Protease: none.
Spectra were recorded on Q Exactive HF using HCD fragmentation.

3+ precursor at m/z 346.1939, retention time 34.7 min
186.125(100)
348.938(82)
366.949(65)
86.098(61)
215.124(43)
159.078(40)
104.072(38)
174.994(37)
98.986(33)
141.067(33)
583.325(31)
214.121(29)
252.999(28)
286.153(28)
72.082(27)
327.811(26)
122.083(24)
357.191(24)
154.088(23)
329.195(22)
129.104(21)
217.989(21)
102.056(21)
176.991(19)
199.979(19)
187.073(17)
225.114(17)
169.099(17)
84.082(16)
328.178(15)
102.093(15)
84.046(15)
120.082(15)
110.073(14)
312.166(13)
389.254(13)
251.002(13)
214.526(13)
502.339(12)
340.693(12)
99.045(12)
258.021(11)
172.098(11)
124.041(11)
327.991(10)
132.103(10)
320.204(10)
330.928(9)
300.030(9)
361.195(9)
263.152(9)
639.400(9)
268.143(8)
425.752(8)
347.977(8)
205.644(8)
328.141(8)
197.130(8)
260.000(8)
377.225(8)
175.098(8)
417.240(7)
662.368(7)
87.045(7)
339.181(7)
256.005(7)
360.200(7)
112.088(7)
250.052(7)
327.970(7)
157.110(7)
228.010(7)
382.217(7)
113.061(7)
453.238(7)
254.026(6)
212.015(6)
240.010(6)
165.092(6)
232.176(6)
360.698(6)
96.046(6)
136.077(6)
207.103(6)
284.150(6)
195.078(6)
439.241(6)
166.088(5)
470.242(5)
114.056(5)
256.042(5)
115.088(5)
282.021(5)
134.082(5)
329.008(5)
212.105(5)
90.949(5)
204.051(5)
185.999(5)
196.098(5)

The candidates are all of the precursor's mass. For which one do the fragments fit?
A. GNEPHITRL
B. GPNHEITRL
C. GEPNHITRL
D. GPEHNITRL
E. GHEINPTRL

Option C: GEPNHITRL. b and y ions that find a matching peak: 6 for A, 4 for B, 9 for C, 5 for D and 3 for E.

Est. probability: 99%
Interpreted peaks:
  84.05 imm(E-H2O)
  86.10 imm(L/I)
  102.06 imm(E)
  110.07 imm(H)
  112.09 imm(R-NH3)
  132.10 y1
  159.08 a2
  186.13 y3-H2O++
  187.07 b2
  320.20 y5++
  377.23 y6++
  389.25 y3
  417.24 y7-NH3++
  425.75 y7++
  453.24 b8++
  502.34 y4
  639.40 y5